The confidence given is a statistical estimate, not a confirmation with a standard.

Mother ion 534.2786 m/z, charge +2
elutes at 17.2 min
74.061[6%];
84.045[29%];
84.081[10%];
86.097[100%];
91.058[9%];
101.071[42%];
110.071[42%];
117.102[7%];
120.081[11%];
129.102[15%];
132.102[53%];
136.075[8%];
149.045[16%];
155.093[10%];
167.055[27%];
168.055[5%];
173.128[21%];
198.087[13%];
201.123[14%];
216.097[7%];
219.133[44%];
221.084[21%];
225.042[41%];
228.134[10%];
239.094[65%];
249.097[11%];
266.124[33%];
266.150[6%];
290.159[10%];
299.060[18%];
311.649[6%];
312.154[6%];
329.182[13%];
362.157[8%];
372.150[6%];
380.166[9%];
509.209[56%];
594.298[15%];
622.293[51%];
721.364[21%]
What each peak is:
86.10  imm. L/I
509.21  b4
132.10  y1
622.29  b5
219.13  y2
101.07  imm. Q
110.07  imm. H
266.12  b2
84.05  imm. E-H2O
721.36  b6
594.30  a5
201.12  y2-H2O
198.09  int(QS-H2O)
329.18  y3-H2O
249.10  b2-NH3
228.13  int(VQ)
380.17  b3
362.16  b3-H2O
216.10  int(QS)
372.15  int(QNE)
311.65  b5²⁺
Proposed peptides:
* HQNEIVQSL: 99%
Formula: C45H74N14O16 | Theoretical neutral mass: 1066.5407 Da | Cleavages seen: 7 of 8 | From protein: Small subunit processome component 20 homolog (UTP20, O75691) | Location: 84-92 | Organism: Homo sapiens | Neutral mass: 1066.543 Da

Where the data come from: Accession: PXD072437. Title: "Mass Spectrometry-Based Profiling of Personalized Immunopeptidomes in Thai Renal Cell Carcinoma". Organism of origin: Homo sapiens. Sample details: material: kidney tumour tissue; clinical group: renal cell carcinoma; extract: HLA class I immunopeptides (W6/32 immunoprecipitation); fraction: 2. The peptides went into the measurement without being digested by a protease. Instrument of acquisition: Q Exactive HF.